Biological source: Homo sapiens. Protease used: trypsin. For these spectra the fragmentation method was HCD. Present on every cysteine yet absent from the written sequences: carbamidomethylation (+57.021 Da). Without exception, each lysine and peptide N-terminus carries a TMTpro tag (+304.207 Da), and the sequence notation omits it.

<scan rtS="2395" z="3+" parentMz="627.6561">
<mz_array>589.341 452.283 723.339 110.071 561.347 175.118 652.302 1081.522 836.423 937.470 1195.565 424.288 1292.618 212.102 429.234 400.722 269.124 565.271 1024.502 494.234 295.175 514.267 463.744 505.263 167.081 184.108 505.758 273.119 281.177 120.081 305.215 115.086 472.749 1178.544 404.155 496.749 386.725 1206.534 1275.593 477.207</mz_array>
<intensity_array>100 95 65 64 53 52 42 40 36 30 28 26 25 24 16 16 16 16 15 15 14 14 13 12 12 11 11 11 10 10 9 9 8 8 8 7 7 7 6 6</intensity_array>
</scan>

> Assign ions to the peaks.
110.071 -> imm(H), 120.081 -> imm(F), 175.118 -> y1, 184.108 -> int. PN-CO, 212.102 -> int. PN, 269.124 -> int. PNG, 273.119 -> y2-NH3, 295.175 -> b2++, 305.215 -> intact tag, 400.722 -> b4++, 424.288 -> a1, 429.234 -> b5++, 452.283 -> b1, 463.744 -> b6-H2O++, 472.749 -> b6++, 477.207 -> y4-NH3, 494.234 -> y4, 514.267 -> b7-H2O++, 561.347 -> a2, 565.271 -> y5, 589.341 -> b2, 652.302 -> y6, 723.339 -> y7, 836.423 -> y8, 937.470 -> y9, 1024.502 -> y10, 1081.522 -> y11, 1178.544 -> y12-NH3, 1195.565 -> y12, 1275.593 -> y13-NH3, 1292.618 -> y13

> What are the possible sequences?
FHPNGSTLASAGFDR, probability 99%

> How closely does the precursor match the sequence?
The error is -2.0 ppm relative to the theoretical m/z of 627.6573.